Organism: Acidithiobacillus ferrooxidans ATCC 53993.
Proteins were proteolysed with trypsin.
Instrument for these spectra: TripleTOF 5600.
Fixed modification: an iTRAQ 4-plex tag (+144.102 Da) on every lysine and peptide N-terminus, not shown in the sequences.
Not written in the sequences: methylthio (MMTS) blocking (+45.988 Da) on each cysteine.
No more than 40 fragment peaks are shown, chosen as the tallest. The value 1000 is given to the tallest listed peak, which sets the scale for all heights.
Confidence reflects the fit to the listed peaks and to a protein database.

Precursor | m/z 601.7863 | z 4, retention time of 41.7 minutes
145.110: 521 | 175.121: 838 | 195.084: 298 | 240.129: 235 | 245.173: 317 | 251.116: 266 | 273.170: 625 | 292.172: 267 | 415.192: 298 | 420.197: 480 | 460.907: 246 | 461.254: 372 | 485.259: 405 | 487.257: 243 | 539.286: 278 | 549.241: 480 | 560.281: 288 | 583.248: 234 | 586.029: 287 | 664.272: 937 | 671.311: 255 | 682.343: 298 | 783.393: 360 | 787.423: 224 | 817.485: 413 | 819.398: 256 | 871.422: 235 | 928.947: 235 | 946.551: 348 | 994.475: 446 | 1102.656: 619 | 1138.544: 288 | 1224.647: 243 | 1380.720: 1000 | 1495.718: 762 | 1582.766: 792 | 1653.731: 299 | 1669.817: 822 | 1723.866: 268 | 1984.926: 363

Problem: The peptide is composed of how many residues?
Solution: The peptide is 17 residues long.

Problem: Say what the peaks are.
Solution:
- whole tag, 145.110
- y1, 175.121
- a1, 245.173
- b1, 273.170
- y3-NH3, 415.192
- b2, 420.197
- b3, 549.241
- b4, 664.272
- b5-CH4SO, 671.311
- y11-NH3++, 783.393
- y5, 817.485
- y6, 946.551
- y7, 1102.656
- y9, 1380.720
- y11, 1582.766
- y12, 1669.817
- y13-NH3, 1723.866
- y15, 1984.926

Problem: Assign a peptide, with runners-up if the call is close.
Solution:
  QM[+15.9949]EDASSDYDREKLQER	secure

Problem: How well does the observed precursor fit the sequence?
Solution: The expected m/z is 601.7877, making the error -2.3 ppm.